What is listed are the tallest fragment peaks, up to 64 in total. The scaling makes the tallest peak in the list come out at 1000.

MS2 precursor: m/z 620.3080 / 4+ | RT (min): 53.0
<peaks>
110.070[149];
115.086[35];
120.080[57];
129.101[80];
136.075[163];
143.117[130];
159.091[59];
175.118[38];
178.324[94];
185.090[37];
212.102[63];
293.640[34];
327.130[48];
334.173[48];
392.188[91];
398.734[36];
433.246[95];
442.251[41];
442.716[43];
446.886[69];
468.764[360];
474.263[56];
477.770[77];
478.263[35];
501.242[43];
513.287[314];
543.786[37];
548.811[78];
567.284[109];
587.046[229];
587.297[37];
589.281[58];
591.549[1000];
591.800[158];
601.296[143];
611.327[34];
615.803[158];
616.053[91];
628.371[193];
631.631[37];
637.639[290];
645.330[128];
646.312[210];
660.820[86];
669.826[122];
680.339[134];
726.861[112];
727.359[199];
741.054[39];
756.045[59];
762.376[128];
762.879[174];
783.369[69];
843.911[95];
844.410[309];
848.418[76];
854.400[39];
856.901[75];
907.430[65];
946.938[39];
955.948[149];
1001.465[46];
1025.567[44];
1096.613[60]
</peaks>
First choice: DPNLKPTTSWHTVFAHGDAVER
Match confidence: 99%
Alternatives: none in contention
Mods: none | Elemental formula: C110H164N32O34 | Precursor mass error: -2.4 ppm | Backbone bonds with an ion: 16 of 21 | From protein: BY PROTMAP: gi|472586806|gb|EMS24325.1| single-strand binding protein [Rhodosporidium toruloides NP11] gi|647398218|emb|CDR41908.1| RHTO0S06e07712g1_1 [Rhodosporidium toruloides] (FGENESH: predicted gene_3.489, A0A0K3CC30) | Organism: Rhodotorula toruloides | Measured neutral mass: 2477.203 Da
What each peak is: 591.549 is y21++++, 637.639 is y17+++, 646.312 is y6, 591.800 is y21++++ iso1, 615.803 is precursor-H2O++++, 955.948 is y17++, 110.070 is H immonium, 601.296 is y11++, 680.339 is y18+++, 669.826 is y12++, 567.284 is y20++++, 616.053 is precursor-NH3++++, 392.188 is y7++, 660.820 is y12-H2O++, 848.418 is b15++, 856.901 is y15++, 446.886 is y12+++, 783.369 is y7, 907.430 is y16++, 159.091 is W immonium, 756.045 is y20+++, 589.281 is y5, 120.080 is F immonium, 474.263 is y4, 327.130 is b3, 1001.465 is y9, 501.242 is y9++, 946.938 is y17-H2O++, 854.400 is y8, 175.118 is y1, 185.090 is a2

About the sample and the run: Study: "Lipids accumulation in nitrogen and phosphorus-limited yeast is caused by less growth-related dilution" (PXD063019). Species listed for the study: Yarrowia lipolytica and Rhodotorula toruloides. The sample: strain: IFO0880; material: cells; method: label-free data-dependent acquisition, Orbitrap Fusion Lumos. Proteolysis was carried out with trypsin. Which fragmentation method? HCD.